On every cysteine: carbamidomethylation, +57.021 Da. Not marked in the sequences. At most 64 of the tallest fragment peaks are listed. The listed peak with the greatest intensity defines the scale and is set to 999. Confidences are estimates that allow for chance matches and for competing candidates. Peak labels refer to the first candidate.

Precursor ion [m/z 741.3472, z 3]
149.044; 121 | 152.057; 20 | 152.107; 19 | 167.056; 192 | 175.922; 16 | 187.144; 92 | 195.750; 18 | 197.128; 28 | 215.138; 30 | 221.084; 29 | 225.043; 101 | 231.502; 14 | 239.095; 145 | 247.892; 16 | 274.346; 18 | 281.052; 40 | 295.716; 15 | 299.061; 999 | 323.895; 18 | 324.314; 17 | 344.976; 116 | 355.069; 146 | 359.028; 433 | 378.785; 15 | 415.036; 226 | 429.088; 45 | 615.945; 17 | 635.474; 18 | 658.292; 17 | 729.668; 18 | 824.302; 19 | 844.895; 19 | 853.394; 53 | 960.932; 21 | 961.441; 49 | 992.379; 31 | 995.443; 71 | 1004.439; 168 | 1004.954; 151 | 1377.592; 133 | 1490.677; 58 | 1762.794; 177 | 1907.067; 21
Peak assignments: 1762.794: y16; 1004.439: y19++; 1377.592: y12; 187.144: a2; 995.443: y19-H2O++; 1490.677: y13; 853.394: y15++; 215.138: b2; 197.128: b2-H2O; 960.932: y18++
Proposed peptide: LTSGTGSQLGNTDEDRDSVRN
Confidence in the match: 0.90
Next best: -
Chemical formula: C86H144N30O39
Cleavages seen: 6 of 20
Source protein: Non-muscle myosin heavy chain II (nmy-2, Q22869)
Species: Caenorhabditis elegans
Neutral mass: 2221.020 Da

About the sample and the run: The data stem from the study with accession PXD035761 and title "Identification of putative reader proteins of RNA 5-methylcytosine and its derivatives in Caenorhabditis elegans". Sample: Caenorhabditis elegans. Protease: trypsin. MS/MS acquired on Q Exactive. Fragment peaks have been charge-reduced to 1+ wherever their charge could be determined.